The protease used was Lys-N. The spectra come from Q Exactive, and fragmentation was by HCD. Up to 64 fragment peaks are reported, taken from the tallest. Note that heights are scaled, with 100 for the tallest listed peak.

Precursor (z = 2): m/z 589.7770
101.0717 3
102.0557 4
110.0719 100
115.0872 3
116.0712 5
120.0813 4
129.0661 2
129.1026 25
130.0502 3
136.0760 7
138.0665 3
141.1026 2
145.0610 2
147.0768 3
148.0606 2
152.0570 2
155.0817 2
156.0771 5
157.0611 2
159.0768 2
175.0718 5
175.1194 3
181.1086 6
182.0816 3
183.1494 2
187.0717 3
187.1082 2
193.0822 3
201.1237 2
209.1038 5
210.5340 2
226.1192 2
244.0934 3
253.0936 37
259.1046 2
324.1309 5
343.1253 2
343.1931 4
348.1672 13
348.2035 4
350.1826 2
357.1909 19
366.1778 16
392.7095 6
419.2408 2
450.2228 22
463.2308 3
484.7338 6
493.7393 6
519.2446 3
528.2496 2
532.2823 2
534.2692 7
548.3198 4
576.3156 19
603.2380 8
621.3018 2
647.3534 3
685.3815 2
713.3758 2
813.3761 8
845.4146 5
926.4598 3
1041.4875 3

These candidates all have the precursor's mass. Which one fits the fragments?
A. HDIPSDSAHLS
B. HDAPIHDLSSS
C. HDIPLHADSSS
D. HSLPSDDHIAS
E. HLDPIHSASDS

Pick C, HDIPLHADSSS. In terms of matched b and y ions, the counts are 6 for A, 8 for B, 14 for C, 1 for D and 8 for E.

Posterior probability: 0.99
Marked peaks: 110.0719 H immonium, 253.0936 b2, 450.2228 b8++, 357.1909 b6++, 576.3156 b5, 366.1778 b3, 348.1672 b3-H2O, 603.2380 y6, 813.3761 y8, 534.2692 int. PLHAD, 181.1086 int. HA-CO, 392.7095 b7++, 484.7338 b9-H2O++, 493.7393 b9++, 175.0718 y2-H2O, 209.1038 int. HA, 324.1309 int. HAD, 348.2035 int. PLH, 548.3198 a5, 926.4598 y9, 463.2308 b4, 193.0822 y2, 187.0717 int. AD, 1041.4875 y10, 713.3758 b6, 528.2496 b10-H2O++, 419.2408 int. PLHA, 685.3815 a6, 621.3018 int. PLHADS, 159.0768 int. AD-CO